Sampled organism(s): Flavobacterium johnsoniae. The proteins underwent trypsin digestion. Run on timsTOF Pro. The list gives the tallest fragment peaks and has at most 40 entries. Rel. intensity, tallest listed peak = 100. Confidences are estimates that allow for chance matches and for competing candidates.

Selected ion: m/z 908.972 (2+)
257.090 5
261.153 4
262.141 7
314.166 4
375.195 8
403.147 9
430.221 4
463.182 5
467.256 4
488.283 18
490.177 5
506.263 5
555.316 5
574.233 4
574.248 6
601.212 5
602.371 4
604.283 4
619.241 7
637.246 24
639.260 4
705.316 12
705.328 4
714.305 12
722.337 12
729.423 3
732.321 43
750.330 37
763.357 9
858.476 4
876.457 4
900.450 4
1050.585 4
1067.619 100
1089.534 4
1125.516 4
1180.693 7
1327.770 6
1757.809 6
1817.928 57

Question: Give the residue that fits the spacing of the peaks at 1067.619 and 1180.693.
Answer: The spacing of 113.074 matches leucine or isoleucine (L/I), whose residue mass is 113.084.

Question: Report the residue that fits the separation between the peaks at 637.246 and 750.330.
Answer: The spacing of 113.084 matches leucine or isoleucine (L/I), whose residue mass is 113.084.

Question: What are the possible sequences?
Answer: GTEDSFIPIQQILNNK
How sure: very high, 99%
Lower-ranked matches: nothing close

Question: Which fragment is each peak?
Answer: 261.153 -> y2, 375.195 -> y3, 488.283 -> y4, 729.423 -> y6, 1067.619 -> y9, 1180.693 -> y10, 1327.770 -> y11, 403.147 -> b4, 490.177 -> b5, 637.246 -> b6, 750.330 -> b7, 1050.585 -> y9-NH3, 619.241 -> b6-H2O, 732.321 -> b7-H2O, 722.337 -> a7, 900.450 -> prec-NH3²⁺

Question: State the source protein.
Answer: N-terminal double-transmembrane domain-containing protein (SAMN05444388_105194, A0A1M5P117), residues 533 to 548.

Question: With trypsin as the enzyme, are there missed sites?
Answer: Zero.

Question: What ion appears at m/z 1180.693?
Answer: Peak at m/z 1180.693, assigned y10: the last 10 residues (IPIQQILNNK), charge 1+.